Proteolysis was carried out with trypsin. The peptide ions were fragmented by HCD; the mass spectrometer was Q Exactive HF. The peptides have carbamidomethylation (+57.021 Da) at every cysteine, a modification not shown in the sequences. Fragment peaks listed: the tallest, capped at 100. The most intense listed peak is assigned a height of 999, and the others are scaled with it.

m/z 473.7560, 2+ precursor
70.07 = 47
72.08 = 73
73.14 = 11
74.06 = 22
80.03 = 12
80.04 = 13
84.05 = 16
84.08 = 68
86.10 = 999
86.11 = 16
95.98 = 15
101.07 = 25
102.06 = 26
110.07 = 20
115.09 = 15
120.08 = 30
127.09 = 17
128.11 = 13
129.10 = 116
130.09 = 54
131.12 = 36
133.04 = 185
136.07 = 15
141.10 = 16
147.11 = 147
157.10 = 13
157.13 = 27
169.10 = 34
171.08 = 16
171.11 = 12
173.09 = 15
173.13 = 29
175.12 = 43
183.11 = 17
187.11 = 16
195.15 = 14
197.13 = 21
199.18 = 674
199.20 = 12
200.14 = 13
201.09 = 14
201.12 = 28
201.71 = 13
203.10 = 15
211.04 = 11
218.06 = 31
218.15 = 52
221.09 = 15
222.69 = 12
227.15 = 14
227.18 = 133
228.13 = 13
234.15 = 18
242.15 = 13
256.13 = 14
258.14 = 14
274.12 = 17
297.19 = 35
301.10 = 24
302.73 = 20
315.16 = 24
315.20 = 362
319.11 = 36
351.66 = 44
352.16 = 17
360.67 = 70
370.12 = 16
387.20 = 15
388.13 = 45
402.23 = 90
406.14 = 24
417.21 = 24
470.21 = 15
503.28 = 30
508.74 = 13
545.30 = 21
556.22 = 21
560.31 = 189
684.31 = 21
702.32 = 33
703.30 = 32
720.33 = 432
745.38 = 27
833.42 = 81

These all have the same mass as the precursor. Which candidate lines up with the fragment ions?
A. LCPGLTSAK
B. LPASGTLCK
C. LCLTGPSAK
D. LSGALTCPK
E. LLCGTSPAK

Candidate E, LLCGTSPAK.

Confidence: 0.99
Explained peaks: 70.07 -> immonium P, 74.06 -> immonium T, 84.08 -> immonium K-NH3, 86.10 -> immonium L/I, 129.10 -> y1-H2O, 130.09 -> y1-NH3, 133.04 -> immonium C(cam), 141.10 -> PA-CO internal, 147.11 -> y1, 169.10 -> PA internal, 199.18 -> a2, 200.14 -> y2-H2O, 201.12 -> y2-NH3, 218.06 -> CG internal, 218.15 -> y2, 227.18 -> b2, 256.13 -> SPA internal, 274.12 -> LC internal, 297.19 -> y3-H2O, 301.10 -> CGT-H2O internal, 315.20 -> y3, 319.11 -> CGT internal, 351.66 -> y7-H2O++, 352.16 -> y7-NH3++, 360.67 -> y7++, 387.20 -> b3, 402.23 -> y4, 406.14 -> CGTS internal, 417.21 -> y8++, 503.28 -> y5, 560.31 -> y6, 702.32 -> y7-H2O, 703.30 -> y7-NH3, 720.33 -> y7, 833.42 -> y8